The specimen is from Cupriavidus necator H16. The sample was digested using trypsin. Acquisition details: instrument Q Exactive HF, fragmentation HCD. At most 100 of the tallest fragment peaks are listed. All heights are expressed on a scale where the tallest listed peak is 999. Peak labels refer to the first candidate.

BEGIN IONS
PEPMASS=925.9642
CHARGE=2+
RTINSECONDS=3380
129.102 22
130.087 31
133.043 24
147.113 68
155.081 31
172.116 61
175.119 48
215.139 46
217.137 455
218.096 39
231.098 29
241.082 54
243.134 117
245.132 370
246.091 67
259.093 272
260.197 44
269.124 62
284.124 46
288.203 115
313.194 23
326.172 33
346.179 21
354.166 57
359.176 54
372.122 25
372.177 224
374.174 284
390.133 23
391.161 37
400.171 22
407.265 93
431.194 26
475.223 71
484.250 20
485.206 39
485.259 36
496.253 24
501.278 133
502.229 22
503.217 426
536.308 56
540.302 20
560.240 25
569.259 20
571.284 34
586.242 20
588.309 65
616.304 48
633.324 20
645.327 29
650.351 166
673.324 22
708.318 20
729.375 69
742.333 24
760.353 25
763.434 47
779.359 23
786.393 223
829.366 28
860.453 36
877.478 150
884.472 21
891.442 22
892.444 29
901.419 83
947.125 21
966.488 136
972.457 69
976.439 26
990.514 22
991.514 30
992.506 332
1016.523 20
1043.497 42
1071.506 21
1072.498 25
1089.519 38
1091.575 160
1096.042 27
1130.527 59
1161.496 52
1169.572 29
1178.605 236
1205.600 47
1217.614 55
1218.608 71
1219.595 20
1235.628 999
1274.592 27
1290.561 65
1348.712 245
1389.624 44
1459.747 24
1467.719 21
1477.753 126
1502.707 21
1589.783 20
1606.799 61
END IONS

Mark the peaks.
147.113 = y1+ +K, 260.197 = y2+ +I, 407.265 = y3+ +F, 536.308 = y4+ +E, 650.351 = y5+ +N, 763.434 = y6+ +I, 877.478 = y7+ +N, 992.506 = y8+ +D, 1091.575 = y9+ +V, 1178.605 = y10+ +S, 1235.628 = y11+ +G, 1348.712 = y12+ +I, 1477.753 = y13+ +E, 1606.799 = y14+ +E, 245.132 = b2+ +ML, 374.174 = b3+ +E, 503.217 = b4+ +E, 616.304 = b5+ +I, 673.324 = b6+ +G, 760.353 = b7+ +S, 129.102 = y1-H2O+, 130.087 = y1-NH3+, 633.324 = y5-NH3+, 1217.614 = y11-H2O+, 1218.608 = y11-NH3+, 1459.747 = y13-H2O+, 1589.783 = y14-NH3+, 485.206 = b4-H2O+, 217.137 = a2+, 346.179 = a3+, 475.223 = a4+, 588.309 = a5+, 645.327 = a6+, 215.139 = LE-CO internal, 231.098 = EE-CO internal, 241.082 = EE-H2O internal, 243.134 = LE internal, 259.093 = EE internal, 354.166 = LEE-H2O internal, 372.177 = LEE internal, 391.161 = NEF internal, 485.259 = LEEI internal

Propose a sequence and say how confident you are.
MLEEIGSVDNINEFIK
Estimated probability: 0.99
Alternative assignments: -

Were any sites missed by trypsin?
No missed sites.